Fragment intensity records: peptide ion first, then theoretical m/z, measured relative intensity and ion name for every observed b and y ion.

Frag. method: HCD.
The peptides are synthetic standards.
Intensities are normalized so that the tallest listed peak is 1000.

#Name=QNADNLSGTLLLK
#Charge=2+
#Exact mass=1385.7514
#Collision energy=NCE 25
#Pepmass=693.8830
# mass/charge|RA|ion
147.113|190|y1
243.109|235|b2
260.197|241|y2
314.146|109|b3
373.281|134|y3
429.173|43|b4
486.365|82|y4
537.314|5|y10^2
543.216|30|b5
572.832|25|y11^2
587.413|44|y5
629.854|28|y12^2
644.434|404|y6
656.300|41|b6
731.466|1000|y7
743.332|9|b7
844.550|312|y8
901.401|6|b9
958.593|291|y9
1014.485|11|b10
1073.620|349|y10
1127.569|28|b11
1144.657|383|y11
1240.653|22|b12
1258.700|71|y12

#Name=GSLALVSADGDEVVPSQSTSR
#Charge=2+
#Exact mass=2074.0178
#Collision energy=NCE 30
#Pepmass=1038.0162
# mass/charge|RA|ion
175.119|65|y1
258.145|169|b3
329.182|337|b4
442.266|323|b5
450.231|67|y4
541.334|119|b6
628.366|25|b7
665.321|36|y6
699.404|21|b8
762.374|1000|y7
861.442|229|y8
960.511|105|y9
1089.553|129|y10
1204.580|37|y11
1261.602|166|y12
1376.629|153|y13
1447.666|145|y14
1534.698|387|y15
1633.766|121|y16

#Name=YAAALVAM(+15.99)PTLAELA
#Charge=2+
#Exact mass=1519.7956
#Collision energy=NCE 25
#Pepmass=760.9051
# mass/charge|RA|ion
203.139|955|y2
235.108|111|b2
306.145|195|b3
377.182|295|b4
490.266|463|b5
589.334|565|b6
660.372|363|b7
714.403|617|y7
807.407|768|b8
861.439|148|y8
1005.507|139|b10
1118.591|347|b11
1189.629|300|b12
1318.671|1000|b13

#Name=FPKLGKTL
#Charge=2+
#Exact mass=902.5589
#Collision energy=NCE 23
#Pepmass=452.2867
# mass/charge|RA|ion
132.102|71|y1
233.150|271|y2
245.128|157|b2
330.226|548|y6^2
336.216|56|b6^2
361.245|11|y3
373.223|90|b3
378.753|1000|y7^2
386.739|427|b7^2
418.266|108|y4
486.307|109|b4
531.350|176|y5
543.329|24|b5
659.445|376|y6
671.424|365|b6
756.498|271|y7
772.472|29|b7

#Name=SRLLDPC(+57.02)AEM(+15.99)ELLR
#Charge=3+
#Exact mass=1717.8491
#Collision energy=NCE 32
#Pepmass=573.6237
# mass/charge|RA|ion
175.119|137|y1
244.140|36|b2
288.203|108|y2
293.171|22|b5^2
339.186|15|y5^2
341.698|42|b6^2
357.224|32|b3
401.287|113|y3
403.707|4|y6^2
421.713|60|b7^2
439.226|7|y7^2
457.232|57|b8^2
470.309|136|b4
519.241|6|y8^2
521.753|20|b9^2
530.330|182|y4
567.768|122|y9^2
585.336|1000|b5
595.271|6|b10^2
625.281|5|y10^2
677.365|206|y5
682.388|128|b6
716.334|5|b12^2
806.408|204|y6
816.416|7|y13^2
842.419|131|b7
877.445|252|y7
913.456|75|b8
1037.475|42|y8
1042.499|44|b9
1318.577|5|b11

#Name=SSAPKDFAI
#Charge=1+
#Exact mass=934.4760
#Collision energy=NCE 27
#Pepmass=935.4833
# mass/charge|RA|ion
586.283|282|b6
690.382|1000|y6
733.352|427|b7
761.419|205|y7
804.389|413|b8

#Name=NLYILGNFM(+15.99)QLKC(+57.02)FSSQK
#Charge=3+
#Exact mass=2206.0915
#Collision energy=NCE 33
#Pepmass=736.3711
# mass/charge|RA|ion
147.113|178|y1
228.134|731|b2
275.171|91|y2
362.203|240|y3
391.198|1000|b3
449.235|208|y4
504.282|119|b4
596.304|160|y5
636.807|37|y10^2
710.342|123|y11^2
756.334|317|y6
767.363|107|y12^2
795.874|581|y13^2
852.416|633|y14^2
884.429|274|y7
908.958|336|y15^2
990.490|294|y16^2
997.514|151|y8
1125.572|170|y9
1272.608|40|y10

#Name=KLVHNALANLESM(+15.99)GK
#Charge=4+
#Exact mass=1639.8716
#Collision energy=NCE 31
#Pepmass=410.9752
# mass/charge|RA|ion
147.113|140|y1
204.134|336|y2
242.186|29|b2
296.682|125|b5^2
332.200|547|b6^2
340.668|23|y6^2
341.255|20|b3
351.170|114|y3
388.742|468|b7^2
424.261|422|b8^2
438.202|1000|y4
478.314|91|b4
481.283|395|b9^2
537.825|30|b10^2
567.244|332|y5
592.357|24|b5
663.394|271|b6
680.328|29|y6
776.478|116|b7
847.515|223|b8
961.558|177|b9

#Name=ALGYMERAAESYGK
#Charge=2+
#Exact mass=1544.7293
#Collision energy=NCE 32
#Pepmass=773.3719
# mass/charge|RA|ion
147.113|299|y1
185.128|247|b2
204.134|1000|y2
242.150|216|b3
367.198|341|y3
405.213|59|b4
454.230|422|y4
482.239|12|b9^2
546.761|18|b10^2
571.269|20|y10^2
583.272|109|y5
652.801|137|y11^2
654.309|77|y6
681.311|484|y12^2
725.346|72|y7
737.853|274|y13^2
821.397|96|b7
881.448|128|y8
892.435|84|b8
963.472|149|b9
1010.490|158|y9
1092.514|512|b10
1141.531|273|y10
1179.546|427|b11
1304.594|68|y11
1342.610|342|b12
1361.615|395|y12
1399.631|247|b13

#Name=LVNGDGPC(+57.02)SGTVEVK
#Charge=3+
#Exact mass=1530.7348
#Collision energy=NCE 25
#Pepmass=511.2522
# mass/charge|RA|ion
147.113|11|y1
213.160|125|b2
327.203|8|b3
603.277|52|y12^2
660.298|1000|y13^2
709.833|216|y14^2

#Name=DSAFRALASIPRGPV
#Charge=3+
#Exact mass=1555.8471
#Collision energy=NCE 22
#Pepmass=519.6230
# mass/charge|RA|ion
118.086|12|y1
203.066|25|b2
215.139|12|y2
263.161|131|y5^2
272.160|10|y3
274.103|19|b3
319.703|19|y6^2
324.659|15|b6^2
363.219|10|y7^2
381.201|41|b7^2
398.737|15|y8^2
416.719|79|b8^2
421.172|7|b4
428.262|11|y4
455.279|6|y9^2
460.235|115|b9^2
516.777|19|b10^2
525.314|1000|y5
568.849|19|y11^2
577.273|4|b5
638.398|30|y6
642.383|219|y12^2
648.310|22|b6
671.865|21|b13^2
677.901|102|y13^2
720.391|8|b14^2
721.417|7|y14^2
725.430|110|y7
761.394|45|b7
796.468|62|y8
832.431|55|b8
919.463|185|b9
1032.547|36|b10